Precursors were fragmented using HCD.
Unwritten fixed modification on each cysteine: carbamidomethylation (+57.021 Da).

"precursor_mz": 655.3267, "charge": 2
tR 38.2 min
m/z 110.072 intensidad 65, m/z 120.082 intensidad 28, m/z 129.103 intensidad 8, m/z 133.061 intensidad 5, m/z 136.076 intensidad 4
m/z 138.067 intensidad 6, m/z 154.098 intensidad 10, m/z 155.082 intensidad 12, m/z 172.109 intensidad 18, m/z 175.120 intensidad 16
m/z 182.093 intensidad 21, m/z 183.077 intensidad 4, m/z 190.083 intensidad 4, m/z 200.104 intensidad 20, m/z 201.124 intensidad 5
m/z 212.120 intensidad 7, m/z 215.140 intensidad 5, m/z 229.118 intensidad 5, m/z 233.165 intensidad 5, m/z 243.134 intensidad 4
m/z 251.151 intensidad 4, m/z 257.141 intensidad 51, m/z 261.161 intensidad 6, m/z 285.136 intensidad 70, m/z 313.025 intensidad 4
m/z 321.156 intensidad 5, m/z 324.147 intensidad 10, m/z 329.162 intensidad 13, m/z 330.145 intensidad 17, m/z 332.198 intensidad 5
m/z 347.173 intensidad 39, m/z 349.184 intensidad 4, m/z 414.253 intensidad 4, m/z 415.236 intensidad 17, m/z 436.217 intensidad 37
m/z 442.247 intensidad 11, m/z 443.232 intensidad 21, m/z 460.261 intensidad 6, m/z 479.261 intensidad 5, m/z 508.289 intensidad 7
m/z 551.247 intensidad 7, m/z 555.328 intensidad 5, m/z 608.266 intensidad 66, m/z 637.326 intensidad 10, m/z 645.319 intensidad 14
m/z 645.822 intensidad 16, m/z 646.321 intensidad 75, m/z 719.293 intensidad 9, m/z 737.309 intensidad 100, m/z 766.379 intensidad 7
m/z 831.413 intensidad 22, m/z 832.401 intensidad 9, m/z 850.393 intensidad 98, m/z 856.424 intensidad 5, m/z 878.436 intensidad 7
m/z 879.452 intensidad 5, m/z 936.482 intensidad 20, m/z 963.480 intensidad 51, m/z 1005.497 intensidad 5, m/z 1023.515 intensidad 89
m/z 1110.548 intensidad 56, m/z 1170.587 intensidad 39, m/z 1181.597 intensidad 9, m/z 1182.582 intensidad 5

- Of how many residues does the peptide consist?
  Residues: 12.

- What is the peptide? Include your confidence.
  QAFLLEGDSSSR - high

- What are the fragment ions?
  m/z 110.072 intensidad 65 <unknown>, m/z 120.082 intensidad 28 <imm(F)>, m/z 129.103 intensidad 8 <unknown>, m/z 133.061 intensidad 5 <unknown>, m/z 136.076 intensidad 4 <unknown>
m/z 138.067 intensidad 6 <unknown>, m/z 154.098 intensidad 10 <unknown>, m/z 155.082 intensidad 12 <unknown>, m/z 172.109 intensidad 18 <a2>, m/z 175.120 intensidad 16 <y1>
m/z 182.093 intensidad 21 <b2-H2O>, m/z 183.077 intensidad 4 <b2-NH3>, m/z 190.083 intensidad 4 <unknown>, m/z 200.104 intensidad 20 <b2>, m/z 201.124 intensidad 5 <unknown>
m/z 212.120 intensidad 7 <unknown>, m/z 215.140 intensidad 5 <int LE-CO>, m/z 229.118 intensidad 5 <unknown>, m/z 233.165 intensidad 5 <int FL-CO>, m/z 243.134 intensidad 4 <int LE>
m/z 251.151 intensidad 4 <unknown>, m/z 257.141 intensidad 51 <unknown>, m/z 261.161 intensidad 6 <int FL>, m/z 285.136 intensidad 70 <unknown>, m/z 313.025 intensidad 4 <unknown>
m/z 321.156 intensidad 5 <unknown>, m/z 324.147 intensidad 10 <unknown>, m/z 329.162 intensidad 13 <b3-H2O>, m/z 330.145 intensidad 17 <b3-NH3>, m/z 332.198 intensidad 5 <int AFL>
m/z 347.173 intensidad 39 <b3>, m/z 349.184 intensidad 4 <y3>, m/z 414.253 intensidad 4 <unknown>, m/z 415.236 intensidad 17 <unknown>, m/z 436.217 intensidad 37 <y4>
m/z 442.247 intensidad 11 <b4-H2O>, m/z 443.232 intensidad 21 <b4-NH3>, m/z 460.261 intensidad 6 <b4>, m/z 479.261 intensidad 5 <unknown>, m/z 508.289 intensidad 7 <unknown>
m/z 551.247 intensidad 7 <y5>, m/z 555.328 intensidad 5 <b5-H2O>, m/z 608.266 intensidad 66 <y6>, m/z 637.326 intensidad 10 <unknown>, m/z 645.319 intensidad 14 <unknown>
m/z 645.822 intensidad 16 <unknown>, m/z 646.321 intensidad 75 <precursor-H2O++>, m/z 719.293 intensidad 9 <y7-H2O>, m/z 737.309 intensidad 100 <y7>, m/z 766.379 intensidad 7 <unknown>
m/z 831.413 intensidad 22 <unknown>, m/z 832.401 intensidad 9 <unknown>, m/z 850.393 intensidad 98 <y8>, m/z 856.424 intensidad 5 <b8-H2O>, m/z 878.436 intensidad 7 <unknown>
m/z 879.452 intensidad 5 <unknown>, m/z 936.482 intensidad 20 <unknown>, m/z 963.480 intensidad 51 <y9>, m/z 1005.497 intensidad 5 <unknown>, m/z 1023.515 intensidad 89 <unknown>
m/z 1110.548 intensidad 56 <y10>, m/z 1170.587 intensidad 39 <unknown>, m/z 1181.597 intensidad 9 <unknown>, m/z 1182.582 intensidad 5 <unknown>

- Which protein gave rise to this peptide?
  von Willebrand factor A domain-containing protein 5A (VWA5A, O00534), residues 96 to 107.

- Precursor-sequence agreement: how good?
  The error is +6.0 ppm, given a calculated m/z of 655.3228.

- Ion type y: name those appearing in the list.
  y1, y3, y4, y5, y6, y7, y8, y9 and y10.

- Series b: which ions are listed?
  b2, b3 and b4.